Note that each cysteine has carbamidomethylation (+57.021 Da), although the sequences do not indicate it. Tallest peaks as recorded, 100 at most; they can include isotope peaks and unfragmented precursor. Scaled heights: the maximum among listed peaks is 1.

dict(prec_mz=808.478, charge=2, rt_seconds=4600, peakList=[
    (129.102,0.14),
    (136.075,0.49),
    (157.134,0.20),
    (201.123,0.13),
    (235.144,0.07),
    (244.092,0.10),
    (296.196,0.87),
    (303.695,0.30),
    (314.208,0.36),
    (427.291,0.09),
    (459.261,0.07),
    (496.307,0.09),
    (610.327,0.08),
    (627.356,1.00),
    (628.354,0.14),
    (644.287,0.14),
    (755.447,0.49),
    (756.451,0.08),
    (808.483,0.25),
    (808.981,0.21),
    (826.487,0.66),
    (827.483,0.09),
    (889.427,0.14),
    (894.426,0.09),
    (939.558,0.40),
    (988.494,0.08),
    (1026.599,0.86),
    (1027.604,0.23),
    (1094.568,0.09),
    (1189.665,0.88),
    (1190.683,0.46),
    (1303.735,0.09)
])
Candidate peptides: {"LSLLYSLAKPLNQR": "99%"}
Monoisotopic mass: 1614.9457 Da; Bonds covered: 7 of 13; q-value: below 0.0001; Order taken from the database: L1-S2, S6-L7, P10-R14
Peak annotations:
mz,ion
627.356,y5
755.447,y6
826.487,y7
1026.599,y9
1189.665,y10
201.123,b2
314.208,b3
427.291,b4
610.327,y5-NH3
296.196,b3-H2O
808.483,precursor 2+
136.075,Imm-Y
628.354,y5 isotope
756.451,y6 isotope
808.981,precursor 2+ isotope
1027.604,y9 isotope

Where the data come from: Sample organism: Streptococcus mutans serotype C. The sample: material: cytoplasmic membrane; medium: Terleckyj defined medium; genotype: sfp deletion. Proteolysis was carried out with trypsin. MS/MS acquired on Q Exactive HF.